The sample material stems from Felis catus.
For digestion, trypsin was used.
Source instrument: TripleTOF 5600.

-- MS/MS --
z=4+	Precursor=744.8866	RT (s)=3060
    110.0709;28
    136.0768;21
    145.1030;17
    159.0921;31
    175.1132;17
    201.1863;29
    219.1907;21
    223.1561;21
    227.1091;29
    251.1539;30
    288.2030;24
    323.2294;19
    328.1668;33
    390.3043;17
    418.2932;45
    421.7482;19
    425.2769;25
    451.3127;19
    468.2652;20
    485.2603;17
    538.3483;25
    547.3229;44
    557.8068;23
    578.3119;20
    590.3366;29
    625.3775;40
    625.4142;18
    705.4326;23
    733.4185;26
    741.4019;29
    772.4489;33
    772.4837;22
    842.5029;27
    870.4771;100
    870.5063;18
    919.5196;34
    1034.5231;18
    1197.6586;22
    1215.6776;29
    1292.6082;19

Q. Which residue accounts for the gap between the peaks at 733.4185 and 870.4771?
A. Gap 137.0586: histidine (H), residue mass 137.0589.

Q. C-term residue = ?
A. R, arginine.

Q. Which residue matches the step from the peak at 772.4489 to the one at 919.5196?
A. gap=147.0707; residue=phenylalanine (F); residue mass=147.0684

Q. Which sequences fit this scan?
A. [iTRAQ8plex]-LEWHPFTLTSAPEEDFFSIHIR
P(correct): 0.99

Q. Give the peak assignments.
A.
mz,ion
288.2030,y2
538.3483,y4
625.3775,y5
772.4489,y6
919.5196,y7
1034.5231,y8
1292.6082,y10
418.2932,b1
733.4185,b3
870.4771,b4
557.8068,b6²⁺
1197.6586,b7-H2O
390.3043,a1
705.4326,a3
110.0709,imm H
159.0921,imm W

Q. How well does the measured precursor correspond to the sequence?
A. By calculation the m/z is 744.8854, which means an error of +1.6 ppm.

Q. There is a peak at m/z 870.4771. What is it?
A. The m/z 870.4771 peak is b4, meaning the first 4 residues (LEWH), charge 1+.

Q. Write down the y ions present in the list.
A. y2, y4, y5, y6, y7, y8 and y10.

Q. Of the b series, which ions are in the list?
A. b1, b3, b4 and b6.